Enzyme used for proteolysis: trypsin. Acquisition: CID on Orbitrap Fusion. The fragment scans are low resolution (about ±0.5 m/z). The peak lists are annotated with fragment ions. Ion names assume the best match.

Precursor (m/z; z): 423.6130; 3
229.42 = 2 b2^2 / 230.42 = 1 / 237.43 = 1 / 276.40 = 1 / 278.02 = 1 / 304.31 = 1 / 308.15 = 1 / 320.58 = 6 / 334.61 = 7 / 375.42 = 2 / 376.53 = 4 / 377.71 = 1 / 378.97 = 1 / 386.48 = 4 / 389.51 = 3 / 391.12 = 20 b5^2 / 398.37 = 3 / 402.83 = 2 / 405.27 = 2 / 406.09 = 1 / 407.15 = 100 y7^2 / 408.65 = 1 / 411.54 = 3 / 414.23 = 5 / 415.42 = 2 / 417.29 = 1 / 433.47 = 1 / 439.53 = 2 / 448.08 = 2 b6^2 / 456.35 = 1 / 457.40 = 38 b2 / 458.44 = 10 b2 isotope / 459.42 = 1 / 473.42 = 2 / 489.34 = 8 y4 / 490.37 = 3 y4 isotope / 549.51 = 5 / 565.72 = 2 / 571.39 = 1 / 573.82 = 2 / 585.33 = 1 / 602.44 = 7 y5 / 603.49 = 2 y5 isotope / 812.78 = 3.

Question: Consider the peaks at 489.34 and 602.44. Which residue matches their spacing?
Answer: The residue mass of leucine or isoleucine (L/I) is 113.08, which matches the gap of 113.10.

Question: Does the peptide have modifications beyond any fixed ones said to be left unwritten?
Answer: Yes. To report: a TMT 6/10/11-plex tag on K2.

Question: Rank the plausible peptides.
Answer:
  VK[TMT6plex]PLLNSIR | strong, 95%

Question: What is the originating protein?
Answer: Myosin-9 (Myh9, Q8VDD5), residues 834 to 842.